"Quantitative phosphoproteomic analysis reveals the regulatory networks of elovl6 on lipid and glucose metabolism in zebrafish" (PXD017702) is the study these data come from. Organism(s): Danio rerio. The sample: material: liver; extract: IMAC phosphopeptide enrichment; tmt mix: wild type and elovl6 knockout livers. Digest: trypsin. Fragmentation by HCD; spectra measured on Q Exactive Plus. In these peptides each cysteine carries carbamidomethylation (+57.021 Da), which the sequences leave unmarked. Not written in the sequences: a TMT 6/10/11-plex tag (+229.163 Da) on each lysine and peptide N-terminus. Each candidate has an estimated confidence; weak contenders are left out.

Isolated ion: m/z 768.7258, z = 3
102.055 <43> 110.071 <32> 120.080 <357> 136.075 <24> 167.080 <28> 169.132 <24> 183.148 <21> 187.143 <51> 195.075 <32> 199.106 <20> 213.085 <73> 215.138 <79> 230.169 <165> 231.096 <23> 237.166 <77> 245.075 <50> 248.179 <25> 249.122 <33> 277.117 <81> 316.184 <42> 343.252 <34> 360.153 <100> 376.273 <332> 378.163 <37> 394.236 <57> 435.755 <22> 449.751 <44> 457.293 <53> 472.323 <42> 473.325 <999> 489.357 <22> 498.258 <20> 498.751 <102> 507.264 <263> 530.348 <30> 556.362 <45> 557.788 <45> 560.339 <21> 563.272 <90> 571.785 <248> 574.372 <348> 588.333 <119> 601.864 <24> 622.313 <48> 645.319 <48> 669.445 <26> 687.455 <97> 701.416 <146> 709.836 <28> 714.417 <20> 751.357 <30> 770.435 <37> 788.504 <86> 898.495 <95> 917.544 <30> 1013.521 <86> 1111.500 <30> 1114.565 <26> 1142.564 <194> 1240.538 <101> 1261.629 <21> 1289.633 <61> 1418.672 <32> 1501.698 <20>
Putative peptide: LNMIS[+79.9663]QDEFETLTPK
P(correct): 99%
Chemical formula: C93[13C]8H165N20[15N]2O34PS; Precursor error: +1.3 ppm; Bonds covered: 12 of 14; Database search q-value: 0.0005; Protein: La-related protein 1B isoform X1 (larp1b, A0AB32TBB5); Protein positions: 700-714
Peak labels: 473.33 (y2), 120.08 (F immonium), 574.37 (y3), 376.27 (y1), 1142.56 (b8-H3PO4), 230.17 (cleaved tag), 701.42 (b4), 588.33 (b3), 1240.54 (b8), 360.15 (internal-FET-H2O), 687.46 (y4), 898.50 (b6-H3PO4), 788.50 (y5), 1013.52 (b7-H3PO4), 277.12 (internal-EF), 215.14 (internal-TL), 237.17 (y2++), 213.09 (internal-ET-H2O), 1289.63 (b9-H3PO4), 457.29 (b2), 187.14 (internal-TL-CO), 245.08 (internal-DE), 556.36 (y3-H2O), 102.06 (E immonium), 316.18 (internal-TLT), 770.44 (b5-H3PO4), 378.16 (internal-FET), 343.25 (b1), 249.12 (internal-EF-CO), 1418.67 (b10-H3PO4), 917.54 (y6), 1111.50 (b7), 669.45 (y4-H2O), 231.10 (internal-ET), 560.34 (a3), 199.11 (internal-TP)